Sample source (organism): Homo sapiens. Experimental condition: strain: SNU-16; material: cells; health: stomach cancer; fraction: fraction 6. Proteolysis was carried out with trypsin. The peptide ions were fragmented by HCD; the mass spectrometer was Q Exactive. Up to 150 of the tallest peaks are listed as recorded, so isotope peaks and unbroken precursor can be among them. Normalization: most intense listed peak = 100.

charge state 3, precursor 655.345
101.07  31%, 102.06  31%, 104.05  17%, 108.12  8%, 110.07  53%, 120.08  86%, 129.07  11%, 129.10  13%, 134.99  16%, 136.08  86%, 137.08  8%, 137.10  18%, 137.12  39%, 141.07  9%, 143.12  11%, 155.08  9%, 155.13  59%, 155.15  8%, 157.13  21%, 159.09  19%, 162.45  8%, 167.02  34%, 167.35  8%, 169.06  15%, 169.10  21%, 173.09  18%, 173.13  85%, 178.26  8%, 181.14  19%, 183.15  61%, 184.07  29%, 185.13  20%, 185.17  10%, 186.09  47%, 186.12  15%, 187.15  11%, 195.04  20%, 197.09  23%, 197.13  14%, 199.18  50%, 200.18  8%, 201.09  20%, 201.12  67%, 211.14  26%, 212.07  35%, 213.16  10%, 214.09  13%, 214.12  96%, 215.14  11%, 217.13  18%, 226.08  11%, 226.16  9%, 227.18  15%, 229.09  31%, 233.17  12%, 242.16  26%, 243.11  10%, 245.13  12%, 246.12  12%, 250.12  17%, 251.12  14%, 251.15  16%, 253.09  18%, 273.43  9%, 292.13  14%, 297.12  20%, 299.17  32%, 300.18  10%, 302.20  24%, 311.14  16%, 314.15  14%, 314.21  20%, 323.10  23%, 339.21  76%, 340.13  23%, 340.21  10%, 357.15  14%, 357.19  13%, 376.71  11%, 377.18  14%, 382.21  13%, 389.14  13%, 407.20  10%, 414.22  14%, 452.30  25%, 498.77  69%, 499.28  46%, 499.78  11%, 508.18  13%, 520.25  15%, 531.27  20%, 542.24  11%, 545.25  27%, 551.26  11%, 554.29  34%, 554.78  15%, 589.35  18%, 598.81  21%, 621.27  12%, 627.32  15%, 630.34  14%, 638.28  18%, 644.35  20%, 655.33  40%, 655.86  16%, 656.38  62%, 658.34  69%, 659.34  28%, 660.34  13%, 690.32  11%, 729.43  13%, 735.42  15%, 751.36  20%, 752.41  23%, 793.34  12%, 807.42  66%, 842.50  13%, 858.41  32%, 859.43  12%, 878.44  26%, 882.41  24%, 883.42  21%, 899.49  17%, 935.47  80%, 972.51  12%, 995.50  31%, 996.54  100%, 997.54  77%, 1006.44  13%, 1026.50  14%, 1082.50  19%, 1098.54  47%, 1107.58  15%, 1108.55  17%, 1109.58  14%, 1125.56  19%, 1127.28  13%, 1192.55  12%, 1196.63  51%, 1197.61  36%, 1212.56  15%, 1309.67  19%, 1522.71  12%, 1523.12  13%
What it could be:
1. NNQGQLIAEPFYHLPSK[Label:13C(6)15N(2)]	very strong
PTMs: a heavy SILAC label on K17 | Chemical formula: C83[13C]6H134N22[15N]2O26 | Cleavages seen: 13 of 16 | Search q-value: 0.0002 | Taxon: Homo sapiens | Residues whose order the peaks leave open: G4-Q5
Interpreted peaks:
* 155.13 = y1
* 242.16 = y2
* 339.21 = y3
* 452.30 = y4
* 589.35 = y5
* 752.41 = y6
* 376.71 = y6^2+
* 899.49 = y7
* 996.54 = y8
* 498.77 = y8^2+
* 1125.56 = y9
* 1196.63 = y10
* 598.81 = y10^2+
* 229.09 = b2
* 357.15 = b3
* 542.24 = b5
* 137.12 = y1-18
* 1107.58 = y9-18
* 1108.55 = y9-17
* 554.29 = y9-18^2+
* 212.07 = b2-17
* 340.13 = b3-17
* 638.28 = b6-17
* 299.17 = internal GQL
* 314.15 = internal QGQ
* 414.22 = internal YHL
* 545.25 = internal PFYH
* 658.34 = internal PFYHL
* 101.07 = immonium Q
* 102.06 = immonium E
* 110.07 = immonium H
* 120.08 = immonium F
* 136.08 = immonium Y
* 137.08 = immonium Y M+1
* 300.18 = internal GQL M+1
* 340.21 = y3 M+1
* 499.28 = y8^2+ M+1
* 499.78 = y8^2+ M+2
* 554.78 = y9-18^2+ M+1
* 659.34 = internal PFYHL M+1
* 660.34 = internal PFYHL M+2
* 997.54 = y8 M+1